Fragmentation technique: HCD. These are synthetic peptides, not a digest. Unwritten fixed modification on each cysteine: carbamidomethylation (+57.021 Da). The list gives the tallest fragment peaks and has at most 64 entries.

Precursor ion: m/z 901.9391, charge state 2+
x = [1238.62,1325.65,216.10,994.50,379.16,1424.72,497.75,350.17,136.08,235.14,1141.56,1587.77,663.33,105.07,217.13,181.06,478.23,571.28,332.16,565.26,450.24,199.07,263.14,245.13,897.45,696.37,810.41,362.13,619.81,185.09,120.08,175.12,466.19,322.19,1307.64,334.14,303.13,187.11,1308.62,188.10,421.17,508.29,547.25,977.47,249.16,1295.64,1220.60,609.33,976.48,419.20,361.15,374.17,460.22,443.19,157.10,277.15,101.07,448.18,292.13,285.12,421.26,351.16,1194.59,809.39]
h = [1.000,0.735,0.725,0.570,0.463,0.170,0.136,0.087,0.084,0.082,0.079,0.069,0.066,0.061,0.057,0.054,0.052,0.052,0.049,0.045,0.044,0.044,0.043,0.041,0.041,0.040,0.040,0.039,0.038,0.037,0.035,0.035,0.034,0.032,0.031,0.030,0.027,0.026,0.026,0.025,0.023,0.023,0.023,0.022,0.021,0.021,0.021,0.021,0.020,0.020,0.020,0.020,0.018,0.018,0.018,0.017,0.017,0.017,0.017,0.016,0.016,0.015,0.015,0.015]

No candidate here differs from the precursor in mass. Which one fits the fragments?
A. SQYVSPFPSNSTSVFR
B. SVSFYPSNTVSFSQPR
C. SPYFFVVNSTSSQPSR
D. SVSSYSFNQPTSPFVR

SQYVSPFPSNSTSVFR (A).

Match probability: 0.99
Labelled peaks: y1+ +R at 175.12, y2+ +F at 322.19, y3+ +V at 421.26, y4+ +S at 508.29, y5+ +T at 609.33, y6+ +S at 696.37, y7+ +N at 810.41, y8+ +S at 897.45, y9+ +P at 994.50, y9++ at 497.75, y10+ +F at 1141.56, y10++ at 571.28, y11+ +P at 1238.62, y11++ at 619.81, y12+ +S at 1325.65, y12++ at 663.33, y13+ +V at 1424.72, y14+ +Y at 1587.77, b2+ +SQ at 216.10, b3+ +Y at 379.16, b4+ +V at 478.23, b5+ +S at 565.26, b7+ +PF at 809.39, y9-H2O+ at 976.48, y9-NH3+ at 977.47, y11-H2O+ at 1220.60, y12-H2O+ at 1307.64, y12-NH3+ at 1308.62, b2-NH3+ at 199.07, b3-H2O+ at 361.15, b3-NH3+ at 362.13, b4-H2O+ at 460.22, b5-H2O+ at 547.25, a2+ at 188.10, a3+ at 351.16, a4+ at 450.24, int(SP-CO) at 157.10, int(SP) at 185.09, int(VS) at 187.11, int(PF-CO) at 217.13, int(YV-CO) at 235.14, int(PF) at 245.13, int(YV) at 263.14, int(NST-H2O) at 285.12, int(QY) at 292.13, int(NST) at 303.13, int(SPF) at 332.16, int(YVS) at 350.17, imm(Q) at 101.07, imm(F) at 120.08, imm(Y) at 136.08